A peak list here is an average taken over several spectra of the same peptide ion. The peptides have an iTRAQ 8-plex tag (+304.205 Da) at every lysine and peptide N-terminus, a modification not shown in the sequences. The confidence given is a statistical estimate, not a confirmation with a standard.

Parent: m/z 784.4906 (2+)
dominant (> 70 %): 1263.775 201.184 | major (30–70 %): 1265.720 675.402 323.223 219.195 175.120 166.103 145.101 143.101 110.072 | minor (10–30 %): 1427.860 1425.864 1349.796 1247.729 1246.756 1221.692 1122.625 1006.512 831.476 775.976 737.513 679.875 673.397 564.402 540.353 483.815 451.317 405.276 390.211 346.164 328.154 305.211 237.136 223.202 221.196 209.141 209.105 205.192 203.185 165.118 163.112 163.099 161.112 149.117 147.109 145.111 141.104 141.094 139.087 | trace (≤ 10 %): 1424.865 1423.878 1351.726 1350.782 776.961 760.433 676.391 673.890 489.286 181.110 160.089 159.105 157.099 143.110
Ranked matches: {"KASAIVTNR": 0.90}
Mods: only the fixed ones; Theoretical neutral mass: 1566.9667 Da; Share of listed intensity explained: 14%; Backbone bonds with an ion: 7 of 8; Protein: Phosphoenolpyruvate synthase (ppsA, P23538); Position in protein: 407-415; Protein's organism: Escherichia coli
Marked peaks: y1 175.120 | y3 390.211 | y4 489.286 | y6 673.397 | y7 760.433 | y8 831.476 | b1 737.513 | b4++ 483.815 | b5++ 540.353 | parent-NH3++ 775.976 | cleaved tag 305.211

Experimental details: Sampled organism(s): Escherichia coli. How were the ions fragmented? By HCD.